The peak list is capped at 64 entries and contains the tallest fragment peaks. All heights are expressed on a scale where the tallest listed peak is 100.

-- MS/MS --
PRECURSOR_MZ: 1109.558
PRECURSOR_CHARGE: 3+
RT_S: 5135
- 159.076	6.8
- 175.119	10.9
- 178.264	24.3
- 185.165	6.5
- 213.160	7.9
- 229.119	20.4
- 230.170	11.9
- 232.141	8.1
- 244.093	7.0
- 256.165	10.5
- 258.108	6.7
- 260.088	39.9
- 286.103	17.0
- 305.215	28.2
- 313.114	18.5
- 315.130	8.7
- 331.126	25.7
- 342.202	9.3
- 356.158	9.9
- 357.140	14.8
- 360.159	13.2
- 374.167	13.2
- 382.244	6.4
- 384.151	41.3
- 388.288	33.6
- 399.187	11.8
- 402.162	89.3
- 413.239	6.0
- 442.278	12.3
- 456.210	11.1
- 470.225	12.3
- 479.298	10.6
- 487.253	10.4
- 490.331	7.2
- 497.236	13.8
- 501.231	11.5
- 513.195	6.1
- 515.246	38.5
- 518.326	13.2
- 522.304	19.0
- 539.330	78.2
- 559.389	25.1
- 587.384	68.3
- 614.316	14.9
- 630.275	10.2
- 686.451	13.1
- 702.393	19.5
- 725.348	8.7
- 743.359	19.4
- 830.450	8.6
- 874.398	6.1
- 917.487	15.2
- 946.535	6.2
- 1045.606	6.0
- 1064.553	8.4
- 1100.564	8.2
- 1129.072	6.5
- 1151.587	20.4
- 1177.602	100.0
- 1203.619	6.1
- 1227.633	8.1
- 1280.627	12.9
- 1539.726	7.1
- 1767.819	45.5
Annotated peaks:
1177.602 → y18^2+
402.162 → b5
539.330 → y5
587.384 → PGK[TMTpro] internal
1767.819 → y15
384.151 → b5-H2O
260.088 → b3
515.246 → b6
305.215 → whole tag
331.126 → b4
229.119 → VE internal
1151.587 → y10
702.393 → y6
743.359 → b8
522.304 → y5-NH3
313.114 → b4-H2O
917.487 → y8
614.316 → b7
497.236 → b6-H2O
360.159 → VEM internal
374.167 → a5
686.451 → VPGK[TMTpro] internal
1280.627 → y11
442.278 → y4
175.119 → y1
256.165 → AAI internal
487.253 → a6
342.202 → IVE internal
725.348 → b8-H2O
315.130 → GDAA internal
830.450 → y7
1064.553 → y9
1100.564 → y16^2+
232.141 → y2
213.160 → IV internal
490.331 → GK[TMTpro] internal
1539.726 → y13
244.093 → GDA internal
258.108 → DAA internal
185.165 → IV-CO internal
1129.072 → y17^2+
874.398 → b9
413.239 → AIVE internal
Proposed sequence: SGDAAIVEMVPGK[TMTpro]PMC[Carbamidomethyl]VESFSQYPPLGR, 0.99
Backbone bonds with an ion: 22 of 27 | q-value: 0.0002 | Protein: Elongation factor 1-alpha 2 (Eef1a2, P62631) | Location: 396-423 | Precursor neutral mass: 3325.652 Da

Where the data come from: Taxonomy: Mus musculus. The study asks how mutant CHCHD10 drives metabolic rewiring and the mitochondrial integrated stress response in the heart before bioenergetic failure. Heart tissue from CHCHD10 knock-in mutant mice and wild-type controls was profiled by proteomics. Digest: trypsin. Fragmentation by HCD; spectra measured on Orbitrap Fusion Lumos.